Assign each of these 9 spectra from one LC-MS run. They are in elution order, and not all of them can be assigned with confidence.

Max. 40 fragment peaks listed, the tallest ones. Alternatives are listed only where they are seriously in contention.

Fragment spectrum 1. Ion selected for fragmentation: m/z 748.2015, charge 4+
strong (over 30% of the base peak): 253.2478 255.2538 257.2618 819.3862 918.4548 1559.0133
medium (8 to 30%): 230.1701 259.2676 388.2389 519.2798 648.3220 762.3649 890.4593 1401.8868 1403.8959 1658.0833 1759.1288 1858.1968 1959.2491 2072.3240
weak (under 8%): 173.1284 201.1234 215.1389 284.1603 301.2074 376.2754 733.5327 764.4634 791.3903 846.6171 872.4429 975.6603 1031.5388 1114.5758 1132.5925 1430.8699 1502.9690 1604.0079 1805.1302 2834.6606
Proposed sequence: (+229.16)-ASMENGVLTVTVPK(+229.16)EEIK(+229.16)K(+229.16), 99%
Precursor error: +2.1 ppm
Bond coverage: 16 of 18
Order not fixed by the main ion series: P13-E15
Assigned peaks: internal-TV-CO 173.1284 | internal-TV 201.1234 | internal-LT 215.1389 | tag ion 230.1701 | b1 301.2074 | y1 376.2754 | b2 388.2389 | b3 519.2798 | b4 648.3220 | y2 733.5327 | b5 762.3649 | a6 791.3903 | b6 819.3862 | y3 846.6171 | a7 890.4593 | b7 918.4548 | y4 975.6603 | b8 1031.5388 | b9-H2O 1114.5758 | b9 1132.5925 | y7 1559.0133 | y8 1658.0833 | y9 1759.1288 | y10 1858.1968 | y11 1959.2491 | y12 2072.3240

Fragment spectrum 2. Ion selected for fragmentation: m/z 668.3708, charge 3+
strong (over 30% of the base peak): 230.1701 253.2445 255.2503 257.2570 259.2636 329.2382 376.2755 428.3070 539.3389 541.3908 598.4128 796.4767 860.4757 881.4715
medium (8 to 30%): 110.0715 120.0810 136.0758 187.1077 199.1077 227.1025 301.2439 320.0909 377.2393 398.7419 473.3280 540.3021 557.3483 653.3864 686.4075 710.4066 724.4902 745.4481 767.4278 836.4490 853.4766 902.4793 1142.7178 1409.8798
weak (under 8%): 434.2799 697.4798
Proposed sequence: (+229.16)-VVIGM(+15.99)DVAASEFYK(+229.16), 99%
Precursor error: +2.7 ppm
Bond coverage: 10 of 13
Order not fixed by the main ion series: V7-A9, S10-E11
Assigned peaks: imm(F) 120.0810 | imm(Y) 136.0758 | tag ion 230.1701 | a1 301.2439 | internal-GM(+15.99)D 320.0909 | b1 329.2382 | y1 376.2755 | b2 428.3070 | y2 539.3389 | b3 541.3908 | b4 598.4128 | y3 686.4075 | b5 745.4481 | b6-CH4SO 796.4767 | b6 860.4757 | y5 902.4793

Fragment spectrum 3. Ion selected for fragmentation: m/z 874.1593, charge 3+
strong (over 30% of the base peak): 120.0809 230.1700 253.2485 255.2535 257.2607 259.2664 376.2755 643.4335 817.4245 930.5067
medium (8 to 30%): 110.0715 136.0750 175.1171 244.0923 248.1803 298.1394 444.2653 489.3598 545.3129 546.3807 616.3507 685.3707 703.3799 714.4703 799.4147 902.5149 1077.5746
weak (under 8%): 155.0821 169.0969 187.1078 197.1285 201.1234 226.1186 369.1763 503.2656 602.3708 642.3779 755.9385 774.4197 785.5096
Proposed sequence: (+229.16)-VDTASNLFTTITVNEAAPGLK(+229.16), 99%
Precursor error: +1.4 ppm
Bond coverage: 13 of 20
Order not fixed by the main ion series: V1-D2, T9-E15
Assigned peaks: imm(F) 120.0809 | internal-PG 155.0821 | internal-AP 169.0969 | internal-TV 201.1234 | internal-APG 226.1186 | tag ion 230.1700 | internal-NE 244.0923 | internal-EAAP 369.1763 | y1 376.2755 | b2 444.2653 | y2 489.3598 | b3 545.3129 | y3 546.3807 | b4 616.3507 | y4 643.4335 | b5-H2O 685.3707 | b5 703.3799 | y5 714.4703 | y6 785.5096 | b6-H2O 799.4147 | b6 817.4245 | a7 902.5149 | b7 930.5067 | b8 1077.5746

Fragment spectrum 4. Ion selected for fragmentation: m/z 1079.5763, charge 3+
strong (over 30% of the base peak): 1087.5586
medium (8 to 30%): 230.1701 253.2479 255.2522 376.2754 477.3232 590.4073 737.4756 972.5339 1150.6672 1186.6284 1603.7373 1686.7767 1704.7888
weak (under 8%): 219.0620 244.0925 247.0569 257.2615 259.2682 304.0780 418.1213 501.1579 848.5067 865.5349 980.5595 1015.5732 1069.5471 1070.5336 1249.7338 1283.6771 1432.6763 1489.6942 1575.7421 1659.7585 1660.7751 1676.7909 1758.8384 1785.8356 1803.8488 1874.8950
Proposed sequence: [+229.1629]-RQETVEDVPC[+45.9877]GNTVALVGLDQFITK[+229.1629], 90%
Assigned peaks: internal-PC[+45.9877]-CO 219.0620 | tag ion 230.1701 | internal-DQ 244.0925 | internal-PC[+45.9877] 247.0569 | internal-PC[+45.9877]G 304.0780 | y1 376.2754 | internal-PC[+45.9877]GN 418.1213 | y2 477.3232 | y3 590.4073 | y4 737.4756 | y5-NH3 848.5067 | y5 865.5349 | b6 972.5339 | y6 980.5595 | b7-H2O 1069.5471 | b7-NH3 1070.5336 | b7 1087.5586 | y8 1150.6672 | b8 1186.6284 | y9 1249.7338 | b9 1283.6771 | b10 1432.6763 | b11 1489.6942 | a12 1575.7421 | b12 1603.7373 | a13 1676.7909 | b13-H2O 1686.7767 | b13 1704.7888 | b14-H2O 1785.8356 | b14 1803.8488 | b15 1874.8950

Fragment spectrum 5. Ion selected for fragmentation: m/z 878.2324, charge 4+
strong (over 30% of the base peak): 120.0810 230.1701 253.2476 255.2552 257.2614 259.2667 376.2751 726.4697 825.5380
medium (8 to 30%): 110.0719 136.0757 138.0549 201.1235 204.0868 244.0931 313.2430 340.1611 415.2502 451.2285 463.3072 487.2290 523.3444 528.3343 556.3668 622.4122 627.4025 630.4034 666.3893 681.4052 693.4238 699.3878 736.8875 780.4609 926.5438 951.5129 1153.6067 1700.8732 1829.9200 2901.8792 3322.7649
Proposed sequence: (+229.16)-GGLVHPHTSIEDLDELSTLLQVPLVAGTVNR, 60%; something unlisted, 40%
Assigned peaks: imm(H) 110.0719 | tag ion 230.1701 | y8(2+) 415.2502 | b4 556.3668 | y13-H2O(2+) 681.4052 | b5 693.4238 | y7-NH3 699.3878 | b12(2+) 736.8875 | y9 926.5438 | b14 1700.8732 | b15 1829.9200

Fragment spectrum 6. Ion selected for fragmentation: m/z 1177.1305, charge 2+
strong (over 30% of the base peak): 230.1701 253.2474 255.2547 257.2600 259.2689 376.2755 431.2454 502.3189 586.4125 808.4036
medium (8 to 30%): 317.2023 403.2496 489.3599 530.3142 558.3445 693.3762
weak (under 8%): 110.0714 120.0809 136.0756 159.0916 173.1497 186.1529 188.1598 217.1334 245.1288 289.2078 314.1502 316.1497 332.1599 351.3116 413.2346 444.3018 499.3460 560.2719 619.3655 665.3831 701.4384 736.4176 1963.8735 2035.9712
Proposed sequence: (+229.16)-SNVYDPFSLDVWDPLK(+229.16), 99%
Precursor error: +2.4 ppm
Bond coverage: 9 of 15
Order not fixed by the main ion series: P6-W12
Assigned peaks: imm(F) 120.0809 | imm(Y) 136.0756 | imm(W) 159.0916 | internal-PF-CO 217.1334 | tag ion 230.1701 | internal-PF 245.1288 | a1 289.2078 | internal-PFS-H2O 314.1502 | internal-SLD 316.1497 | b1 317.2023 | internal-PFS 332.1599 | y1 376.2755 | a2 403.2496 | b2-H2O 413.2346 | b2 431.2454 | y2 489.3599 | a3 502.3189 | b3 530.3142 | internal-PFSLD 560.2719 | y3 586.4125 | a4 665.3831 | b4 693.3762 | y4 701.4384 | b5 808.4036

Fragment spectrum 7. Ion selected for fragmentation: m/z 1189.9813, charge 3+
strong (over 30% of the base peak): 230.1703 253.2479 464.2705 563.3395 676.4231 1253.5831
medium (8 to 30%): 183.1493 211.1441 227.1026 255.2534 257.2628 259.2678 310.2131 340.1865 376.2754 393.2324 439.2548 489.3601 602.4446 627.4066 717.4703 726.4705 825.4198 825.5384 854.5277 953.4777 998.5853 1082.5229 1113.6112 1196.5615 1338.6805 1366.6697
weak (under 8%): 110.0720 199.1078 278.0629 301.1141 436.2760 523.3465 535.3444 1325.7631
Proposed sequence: [+229.1629]-YAVIC[+45.9877]QENGLVPIVEPEILVDGSHDILK[+229.1629], 90%
Assigned peaks: imm(H) 110.0720 | internal-PI-CO 183.1493 | internal-EP-CO 199.1078 | internal-PI 211.1441 | internal-EP 227.1026 | tag ion 230.1703 | internal-C[+45.9877]Q 278.0629 | internal-ENG 301.1141 | internal-LVP 310.2131 | internal-PEI 340.1865 | y1 376.2754 | b1 393.2324 | a2 436.2760 | internal-PIVE 439.2548 | b2 464.2705 | y2 489.3601 | a3 535.3444 | b3 563.3395 | y3 602.4446 | b4 676.4231 | y4 717.4703 | b5 825.4198 | y5 854.5277 | b6 953.4777 | y7 998.5853 | b7 1082.5229 | y8 1113.6112 | b8 1196.5615 | b9 1253.5831 | y10 1325.7631 | a10 1338.6805 | b10 1366.6697

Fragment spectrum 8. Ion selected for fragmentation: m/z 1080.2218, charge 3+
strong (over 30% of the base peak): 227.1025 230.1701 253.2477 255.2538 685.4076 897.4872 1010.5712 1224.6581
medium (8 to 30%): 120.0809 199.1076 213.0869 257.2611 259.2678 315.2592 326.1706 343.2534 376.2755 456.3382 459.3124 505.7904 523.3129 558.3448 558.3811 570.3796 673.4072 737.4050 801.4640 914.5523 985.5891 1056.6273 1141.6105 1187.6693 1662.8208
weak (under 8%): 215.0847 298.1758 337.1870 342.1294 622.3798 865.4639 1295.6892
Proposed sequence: (+229.16)-ILNDPDLMTAFSDPEVMAALQDVM(+15.99)K(+229.16), 99%
Precursor error: +1.8 ppm
Bond coverage: 13 of 24
Order not fixed by the main ion series: P5-D6, T9-D13, P14-L20
Assigned peaks: imm(F) 120.0809 | internal-PE-CO 199.1076 | internal-DP 213.0869 | internal-PE 227.1025 | tag ion 230.1701 | a1 315.2592 | internal-PDL 326.1706 | internal-DPE 342.1294 | b1 343.2534 | y1 376.2755 | b2 456.3382 | y2-CH4SO 459.3124 | y2 523.3129 | y3-CH4SO 558.3811 | b3 570.3796 | y3 622.3798 | y4-CH4SO 673.4072 | b4 685.4076 | y4 737.4050 | y5-CH4SO 801.4640 | y5 865.4639 | b6 897.4872 | y6-CH4SO 914.5523 | y7-CH4SO 985.5891 | b7 1010.5712 | y8-CH4SO 1056.6273 | b8 1141.6105 | y9-CH4SO 1187.6693 | b9-H2O 1224.6581 | b10-H2O 1295.6892 | b13 1662.8208

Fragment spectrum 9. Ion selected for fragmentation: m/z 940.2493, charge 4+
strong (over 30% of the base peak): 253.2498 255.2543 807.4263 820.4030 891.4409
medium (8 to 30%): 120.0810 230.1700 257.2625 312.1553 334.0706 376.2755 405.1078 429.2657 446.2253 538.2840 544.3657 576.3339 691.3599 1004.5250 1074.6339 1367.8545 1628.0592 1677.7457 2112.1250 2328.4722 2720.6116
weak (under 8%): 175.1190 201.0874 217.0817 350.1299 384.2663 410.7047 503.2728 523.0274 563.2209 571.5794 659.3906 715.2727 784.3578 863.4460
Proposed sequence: (+229.16)-QAFDEAIAELDTLGEESYK(+229.16)DSTLIMQLLR, 90%
Precursor error: +3.8 ppm
Bond coverage: 9 of 28
Order not fixed by the main ion series: Q1-A2, A8-L13, G14-D20, S21-L28
Assigned peaks: imm(F) 120.0810 | y1 175.1190 | internal-EA 201.0874 | internal-DT 217.0817 | tag ion 230.1700 | b2 429.2657 | b3 576.3339 | b4 691.3599 | b5 820.4030 | a6 863.4460 | b6 891.4409 | b7 1004.5250 | y9 1074.6339 | y16 2112.1250

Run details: The sample under study is from Lathyrus oleraceus subsp. oleraceus. Recorded for this sample: material: seed protein isolate. Protease for the digest: trypsin. These spectra were measured on Q Exactive.